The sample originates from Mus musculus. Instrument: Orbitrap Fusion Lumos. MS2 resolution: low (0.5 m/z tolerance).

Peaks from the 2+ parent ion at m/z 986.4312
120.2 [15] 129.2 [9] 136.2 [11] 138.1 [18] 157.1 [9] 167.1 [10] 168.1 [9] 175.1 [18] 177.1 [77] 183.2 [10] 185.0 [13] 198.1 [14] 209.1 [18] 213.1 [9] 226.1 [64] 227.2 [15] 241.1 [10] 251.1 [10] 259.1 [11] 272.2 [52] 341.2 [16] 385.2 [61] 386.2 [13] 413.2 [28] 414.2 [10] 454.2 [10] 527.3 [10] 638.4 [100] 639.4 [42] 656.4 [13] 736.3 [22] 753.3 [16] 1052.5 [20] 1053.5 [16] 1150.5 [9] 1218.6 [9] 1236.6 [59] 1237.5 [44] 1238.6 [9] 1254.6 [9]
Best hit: (pyro)-QPGFPQPSPSDDPSLS(ph)PR
Confidence: leaning, 70%
Runners-up: (pyro)-QPGFPQPSPS(ph)DDPSLSPR, doubtful, 20%; (pyro)-QPGFPQPS(ph)PSDDPSLSPR, doubtful, 5%
From protein: Protein phosphatase 1 regulatory subunit 14A (Ppp1r14a, Q91VC7); Position in protein: 121-138; Precursor neutral mass: 1970.848 Da
Annotation for the leading candidate:
immonium F: 120.2
y1-H2O: 157.1
y1: 175.1
b2: 209.1
y2: 272.2
y3-H3PO4: 341.2
a4: 385.2
b4: 413.2
b4 M+1: 414.2
y4-H3PO4: 454.2
y6-H3PO4 or b6: 638.4
y6: 736.3
y7-H3PO4: 753.3
y10-H3PO4: 1052.5
y9: 1053.5
y10: 1150.5
b12-H2O: 1218.6
b12 or y12-H3PO4: 1236.6
y11: 1237.5
y11 M+1: 1238.6